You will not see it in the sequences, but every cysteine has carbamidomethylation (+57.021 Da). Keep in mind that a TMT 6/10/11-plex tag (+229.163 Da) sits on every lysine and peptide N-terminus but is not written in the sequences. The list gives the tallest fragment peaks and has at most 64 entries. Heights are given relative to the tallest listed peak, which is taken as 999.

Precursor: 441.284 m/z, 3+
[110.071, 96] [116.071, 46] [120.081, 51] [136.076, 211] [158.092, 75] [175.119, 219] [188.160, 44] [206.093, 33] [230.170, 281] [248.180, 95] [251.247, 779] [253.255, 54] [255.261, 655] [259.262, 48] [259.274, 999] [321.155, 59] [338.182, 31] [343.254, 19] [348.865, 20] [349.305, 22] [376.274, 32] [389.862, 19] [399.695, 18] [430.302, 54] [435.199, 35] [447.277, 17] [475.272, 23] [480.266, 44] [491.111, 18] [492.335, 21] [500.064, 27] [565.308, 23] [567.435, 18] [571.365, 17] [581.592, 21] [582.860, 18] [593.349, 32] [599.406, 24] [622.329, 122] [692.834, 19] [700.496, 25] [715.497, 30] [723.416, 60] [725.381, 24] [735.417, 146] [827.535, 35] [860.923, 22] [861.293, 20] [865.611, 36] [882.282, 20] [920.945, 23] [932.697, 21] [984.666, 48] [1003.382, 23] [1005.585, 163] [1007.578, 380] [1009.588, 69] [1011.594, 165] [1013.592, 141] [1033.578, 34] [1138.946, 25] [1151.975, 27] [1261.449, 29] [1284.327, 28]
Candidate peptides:
1) KIGLNYR, 0.99
Formula: C55[13C]8H106N14[15N]2O14
Explained intensity: 21%
Bonds covered: 5 of 6
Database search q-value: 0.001
Source protein: Fibrillin 1 (MGAL_10B036187, A0A8B6GUZ8)
Position in protein: 1066-1072
Organism: Mytilus galloprovincialis
Neutral mass: 1320.830 Da
Peak annotations: 175.12 y1; 338.18 y2; 565.31 y4; 622.33 y5; 735.42 y6; 984.67 b5; 158.09 y1-NH3; 321.16 y2-NH3; 435.20 y3-NH3; 136.08 imm Y; 230.17 intact tag

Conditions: Sample origin: Mytilus galloprovincialis. Conditions of this sample: run type: fraction series; material: gills; mixed conditions: control, solvent control (acetone) and TDCPP 10 µg/L at 7 and 28 days; extract: high pH reversed-phase peptide fraction; fraction: fraction 8. Digestion: trypsin. The mass spectrometer was LTQ Orbitrap Elite.